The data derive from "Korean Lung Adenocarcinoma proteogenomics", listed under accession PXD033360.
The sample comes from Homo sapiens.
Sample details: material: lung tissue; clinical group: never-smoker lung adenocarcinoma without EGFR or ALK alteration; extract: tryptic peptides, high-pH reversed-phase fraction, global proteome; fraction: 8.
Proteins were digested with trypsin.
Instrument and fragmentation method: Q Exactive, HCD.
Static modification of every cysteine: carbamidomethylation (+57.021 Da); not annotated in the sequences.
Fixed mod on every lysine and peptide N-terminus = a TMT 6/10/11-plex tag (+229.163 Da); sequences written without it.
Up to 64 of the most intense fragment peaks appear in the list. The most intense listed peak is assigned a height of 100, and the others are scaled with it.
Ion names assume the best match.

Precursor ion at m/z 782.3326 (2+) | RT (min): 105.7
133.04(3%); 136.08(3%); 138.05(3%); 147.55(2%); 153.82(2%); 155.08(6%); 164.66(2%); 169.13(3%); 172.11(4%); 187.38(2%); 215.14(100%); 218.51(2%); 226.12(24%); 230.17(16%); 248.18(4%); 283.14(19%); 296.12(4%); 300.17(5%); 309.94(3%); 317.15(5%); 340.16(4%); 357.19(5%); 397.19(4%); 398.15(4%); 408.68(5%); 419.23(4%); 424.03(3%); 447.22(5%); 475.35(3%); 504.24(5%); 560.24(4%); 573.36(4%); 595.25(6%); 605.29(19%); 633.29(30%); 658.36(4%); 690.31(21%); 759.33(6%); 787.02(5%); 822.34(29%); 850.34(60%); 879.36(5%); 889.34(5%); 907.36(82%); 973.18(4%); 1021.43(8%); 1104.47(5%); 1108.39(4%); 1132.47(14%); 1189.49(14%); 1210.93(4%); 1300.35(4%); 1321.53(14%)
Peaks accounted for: 215.14 = y2, 447.22 = b2, 504.24 = b3, 633.29 = b4, 690.31 = b5, 850.34 = b6, 907.36 = b7, 1132.47 = b9, 1189.49 = b10, 889.34 = b7-H2O, 419.23 = a2, 605.29 = a4, 822.34 = a6, 879.36 = a7, 1104.47 = a9, 155.08 = internal-GP, 226.12 = internal-PQ, 283.14 = internal-GPQ, 340.16 = internal-GPQG, 133.04 = immonium C(cam), 230.17 = intact tag
Plausible peptides:
#1 GCGEGCGPQGCPV [high]
Calculated monoisotopic mass: 1562.6479 Da
Precursor error: +1.8 ppm
Taxon: Homo sapiens
Observed mass: 1562.651 Da